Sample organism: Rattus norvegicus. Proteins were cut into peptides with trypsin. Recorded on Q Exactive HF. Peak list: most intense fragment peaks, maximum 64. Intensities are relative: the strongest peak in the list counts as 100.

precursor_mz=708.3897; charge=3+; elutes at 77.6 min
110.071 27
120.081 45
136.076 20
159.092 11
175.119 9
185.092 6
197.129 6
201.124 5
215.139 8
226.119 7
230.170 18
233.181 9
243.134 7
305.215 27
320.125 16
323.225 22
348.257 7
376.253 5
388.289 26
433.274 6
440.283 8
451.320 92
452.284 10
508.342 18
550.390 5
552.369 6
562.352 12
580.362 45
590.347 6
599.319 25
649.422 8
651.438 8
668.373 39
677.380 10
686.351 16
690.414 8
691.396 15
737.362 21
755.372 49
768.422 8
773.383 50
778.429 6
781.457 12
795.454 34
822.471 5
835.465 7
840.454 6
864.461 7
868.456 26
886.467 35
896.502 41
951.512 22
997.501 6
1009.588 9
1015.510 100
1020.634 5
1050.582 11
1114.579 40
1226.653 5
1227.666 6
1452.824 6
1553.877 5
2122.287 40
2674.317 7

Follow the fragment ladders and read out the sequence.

At charge 3+, a precursor m/z of 708.3897 gives a neutral mass of 2122.147 Da.

y ladder, read from the C-terminal end, beginning with water plus a proton (19.018):
y1 451.320: +432.302 = K(+304.21)
y2 580.362: +129.042 = E
y4 795.454: +215.092 = a gap (could be N + T, or Q + S, in either order)
y5 896.502: +101.048 = T
y6 1009.588: +113.086 = L/I
From the final y ion to the full peptide (MH+): 1113.57 = residues left unassigned

b series, N-terminal residue first, counted from a proton (1.007):
b1 452.284: +451.277 = F with the terminal +304.21
b2 599.319: +147.035 = M(+15.99)
b3 686.351: +87.032 = S
b4 773.383: +87.032 = S
b5 886.467: +113.084 = L/I
b6 1015.510: +129.043 = E
b7 1114.579: +99.069 = V
b8 1227.666: +113.087 = L/I

These singly charged ions give only part of the sequence: (+304.21)-FM(+15.99)SSLEVLT[gap 215.092]EK(+304.21). L is written for L/I.

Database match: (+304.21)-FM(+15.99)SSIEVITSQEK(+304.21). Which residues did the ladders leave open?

SQ weighs 215.091, for the gap of 215.092.
The whole peptide comes to 2122.148 Da, against 2122.147 measured.

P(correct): 0.99
Peak assignments:
m/z 120.081: imm. F
m/z 197.129: int IT-H2O
m/z 201.124: int SI
m/z 215.139: int IT
m/z 243.134: int IE
m/z 305.215: tag ion
m/z 451.320: y(1)
m/z 452.284: b(1)
m/z 562.352: y(2)-H2O
m/z 580.362: y(2)
m/z 599.319: b(2)
m/z 686.351: b(3)
m/z 690.414: y(3)-H2O
m/z 691.396: y(3)-NH3
m/z 755.372: b(4)-H2O
m/z 773.383: b(4)
m/z 778.429: y(4)-NH3
m/z 795.454: y(4)
m/z 822.471: b(5)-CH4SO
m/z 868.456: b(5)-H2O
m/z 886.467: b(5)
m/z 896.502: y(5)
m/z 951.512: b(6)-CH4SO
m/z 997.501: b(6)-H2O
m/z 1009.588: y(6)
m/z 1015.510: b(6)
m/z 1050.582: b(7)-CH4SO
m/z 1114.579: b(7)
m/z 1227.666: b(8)